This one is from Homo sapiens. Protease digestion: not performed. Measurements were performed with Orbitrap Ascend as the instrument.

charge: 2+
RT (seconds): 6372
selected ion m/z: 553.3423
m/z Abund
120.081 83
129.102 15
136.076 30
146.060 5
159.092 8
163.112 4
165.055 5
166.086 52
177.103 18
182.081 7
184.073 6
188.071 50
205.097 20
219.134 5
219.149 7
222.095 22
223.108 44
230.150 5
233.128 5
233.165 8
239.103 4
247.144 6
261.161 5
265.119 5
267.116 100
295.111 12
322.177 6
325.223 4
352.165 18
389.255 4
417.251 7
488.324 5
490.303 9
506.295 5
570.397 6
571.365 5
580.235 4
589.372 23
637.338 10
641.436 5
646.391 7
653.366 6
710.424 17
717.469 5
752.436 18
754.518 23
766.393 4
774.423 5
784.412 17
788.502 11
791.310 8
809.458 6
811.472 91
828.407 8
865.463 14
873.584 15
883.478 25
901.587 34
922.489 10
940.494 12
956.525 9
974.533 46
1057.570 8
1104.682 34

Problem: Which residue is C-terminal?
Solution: Residue: tryptophan (W).

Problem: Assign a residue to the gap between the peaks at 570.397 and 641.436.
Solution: Peak-to-peak difference 71.039; matches alanine (A), residue mass 71.037.

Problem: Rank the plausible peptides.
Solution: KSKLIALFW (0.99)

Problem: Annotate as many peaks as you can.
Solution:
120.08  immonium F
159.09  immonium W
205.10  y1
352.17  y2
570.40  b5
641.44  b6
754.52  b7
901.59  b8
Further peaks fit a co-eluting peptide: MYTKLFVGF, 2+, precursor 553.29. Ions: y1 166.09, y2 223.11, b2 295.11, y3 322.18, b5 637.34, y6 710.42, b6 784.41, y7 811.47, b7 883.48, b8 940.49, y8 974.53